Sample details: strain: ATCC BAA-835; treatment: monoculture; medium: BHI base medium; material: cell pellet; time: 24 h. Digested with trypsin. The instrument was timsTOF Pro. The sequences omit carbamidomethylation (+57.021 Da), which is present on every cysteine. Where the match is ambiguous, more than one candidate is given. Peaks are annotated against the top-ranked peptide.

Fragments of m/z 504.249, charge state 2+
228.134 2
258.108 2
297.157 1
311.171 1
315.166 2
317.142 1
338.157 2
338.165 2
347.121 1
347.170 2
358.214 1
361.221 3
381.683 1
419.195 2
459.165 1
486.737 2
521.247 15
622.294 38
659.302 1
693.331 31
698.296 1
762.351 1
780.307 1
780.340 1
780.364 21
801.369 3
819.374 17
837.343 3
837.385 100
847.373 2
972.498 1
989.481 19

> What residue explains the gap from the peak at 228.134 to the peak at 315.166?
The gap equals 87.032 and corresponds to serine (S), which has a residue mass of 87.032.

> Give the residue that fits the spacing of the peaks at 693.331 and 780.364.
A difference of 87.033 is observed; it matches serine (S), residue mass 87.032.

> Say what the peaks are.
b3: 228.134
b4-18: 297.157
b4: 315.166
internal-GSAT: 317.142
y6-18(2+): 338.165
y6(2+): 347.170
y3: 361.221
y7-18(2+): 381.683
y8(2+): 419.195
y4: 521.247
y5: 622.294
y6: 693.331
y7-18: 762.351
y7: 780.364
y8-18: 819.374
y8: 837.385

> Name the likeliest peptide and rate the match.
GIGSATCSVR - very likely or GLGSATCSVR - long shot

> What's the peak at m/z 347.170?
m/z 347.170 = y6(2+); the last 6 residues (ATCSVR), charge 2+.

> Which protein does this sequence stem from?
Lipoprotein (Amuc_0356, B2UMY9), residues 122 to 131.

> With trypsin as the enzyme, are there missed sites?
None.

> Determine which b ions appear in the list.
b3 and b4.